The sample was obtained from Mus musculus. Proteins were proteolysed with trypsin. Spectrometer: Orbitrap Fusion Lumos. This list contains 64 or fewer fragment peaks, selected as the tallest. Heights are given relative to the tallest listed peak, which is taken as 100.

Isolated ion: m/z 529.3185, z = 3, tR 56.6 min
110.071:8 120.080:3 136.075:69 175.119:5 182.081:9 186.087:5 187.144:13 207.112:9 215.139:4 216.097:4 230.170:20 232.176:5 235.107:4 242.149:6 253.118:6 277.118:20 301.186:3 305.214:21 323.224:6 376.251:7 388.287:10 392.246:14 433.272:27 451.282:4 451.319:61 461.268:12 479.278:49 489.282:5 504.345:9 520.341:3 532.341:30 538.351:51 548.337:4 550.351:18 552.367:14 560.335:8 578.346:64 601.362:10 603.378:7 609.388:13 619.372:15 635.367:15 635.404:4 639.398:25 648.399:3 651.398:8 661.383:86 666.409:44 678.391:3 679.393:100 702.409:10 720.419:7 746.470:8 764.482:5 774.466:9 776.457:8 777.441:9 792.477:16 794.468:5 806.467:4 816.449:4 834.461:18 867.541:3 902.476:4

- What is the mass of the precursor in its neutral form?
  Neutral mass: 1584.934 Da; formula: (m/z − 1.00728) × 3.

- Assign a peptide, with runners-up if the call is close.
  1. [+304.2071]-AGVSTNISTK[+304.2071] (very strong, 99%)

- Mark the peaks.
  * 451.319 = y1
* 532.341 = b3
* 433.272 = b2
* 639.398 = y3
* 305.214 = whole tag
* 834.461 = b6
* 619.372 = b4
* 552.367 = y2
* 702.409 = b5-H2O
* 601.362 = b4-H2O
* 504.345 = a3
* 376.251 = b1
* 720.419 = b5
* 806.467 = a6
* 816.449 = b6-H2O